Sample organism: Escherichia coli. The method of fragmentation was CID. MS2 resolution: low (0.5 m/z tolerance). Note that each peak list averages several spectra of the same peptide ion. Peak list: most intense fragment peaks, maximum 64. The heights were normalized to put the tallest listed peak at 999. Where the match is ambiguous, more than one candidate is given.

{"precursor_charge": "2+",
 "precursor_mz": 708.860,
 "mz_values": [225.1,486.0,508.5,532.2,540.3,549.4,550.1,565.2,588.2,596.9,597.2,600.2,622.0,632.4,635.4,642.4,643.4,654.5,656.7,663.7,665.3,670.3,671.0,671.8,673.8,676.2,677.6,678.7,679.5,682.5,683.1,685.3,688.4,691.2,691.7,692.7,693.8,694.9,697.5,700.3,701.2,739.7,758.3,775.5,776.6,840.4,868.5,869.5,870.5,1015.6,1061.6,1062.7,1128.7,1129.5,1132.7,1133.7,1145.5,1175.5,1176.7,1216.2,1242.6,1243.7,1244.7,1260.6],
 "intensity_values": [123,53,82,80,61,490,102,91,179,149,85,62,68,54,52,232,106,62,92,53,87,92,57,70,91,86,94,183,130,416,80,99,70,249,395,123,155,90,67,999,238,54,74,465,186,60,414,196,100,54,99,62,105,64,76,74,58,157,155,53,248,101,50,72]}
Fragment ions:
- 225.1: b2
- 508.5: b8^2
- 549.4: y4
- 596.9: y9^2
- 622.0: b10^2
- 642.4: b5
- 643.4: b5+i
- 700.3: precursor-H2O^2
- 775.5: y6
- 776.6: y6+i
- 840.4: a7
- 868.5: b7
- 869.5: b7+i
- 1015.6: b8
- 1061.6: y8-NH3
- 1062.7: y8-NH3+i
- 1128.7: b9
- 1129.5: b9+i
- 1242.6: b10
- 1243.7: b10+i
Top candidate: SHNFRPEFINR (0.99)
Modifications: none
Formula: C63H93N21O17
Calculated monoisotopic mass: 1415.7058 Da
Protein: Chaperone protein ClpB (clpB, P63284)
Residues: 746-756